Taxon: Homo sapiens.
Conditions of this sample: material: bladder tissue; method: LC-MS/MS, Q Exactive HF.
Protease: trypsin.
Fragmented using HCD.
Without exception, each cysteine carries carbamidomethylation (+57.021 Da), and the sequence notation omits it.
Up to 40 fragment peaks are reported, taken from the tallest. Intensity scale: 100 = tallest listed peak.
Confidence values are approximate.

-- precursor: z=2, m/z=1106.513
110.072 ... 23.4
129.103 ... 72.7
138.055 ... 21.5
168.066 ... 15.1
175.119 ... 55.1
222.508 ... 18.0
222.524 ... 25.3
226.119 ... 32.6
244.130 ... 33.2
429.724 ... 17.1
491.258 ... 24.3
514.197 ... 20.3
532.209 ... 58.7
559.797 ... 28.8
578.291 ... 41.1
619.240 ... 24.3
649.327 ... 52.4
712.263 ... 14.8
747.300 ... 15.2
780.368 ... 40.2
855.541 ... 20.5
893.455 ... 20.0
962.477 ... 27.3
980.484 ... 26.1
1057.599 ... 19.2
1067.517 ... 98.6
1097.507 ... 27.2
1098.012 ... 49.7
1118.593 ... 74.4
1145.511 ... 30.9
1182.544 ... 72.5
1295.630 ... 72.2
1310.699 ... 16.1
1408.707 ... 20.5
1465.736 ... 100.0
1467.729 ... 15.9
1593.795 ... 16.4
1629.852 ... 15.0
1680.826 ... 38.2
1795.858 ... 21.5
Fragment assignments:
* 175.119 = y1
* 244.130 = int(DK)
* 491.258 = y5
* 514.197 = b4-H2O
* 532.209 = b4
* 578.291 = y6
* 619.240 = b5
* 649.327 = y7
* 747.300 = b6
* 780.368 = y8
* 893.455 = y9
* 962.477 = y19^2
* 980.484 = y10
* 1067.517 = y11
* 1097.507 = prec-H2O^2
* 1098.012 = prec-NH3^2
* 1145.511 = b10
* 1182.544 = y12
* 1295.630 = y13
* 1408.707 = y14
* 1465.736 = y15
* 1593.795 = y16
* 1680.826 = y17
* 1795.858 = y18
Likeliest peptide: (+42.01)-MDKDSQGLLDSSLMASGTASR
Assignment confidence: confident
Competing matches: none found
Theoretical neutral mass: 2211.0147 Da
Cleavages seen: 16 of 20
Protein match: Microspherule protein 1 (MCRS1, Q96EZ8)
Residues: 1-21
Residues the ladder does not order: M1-D2, G17-S20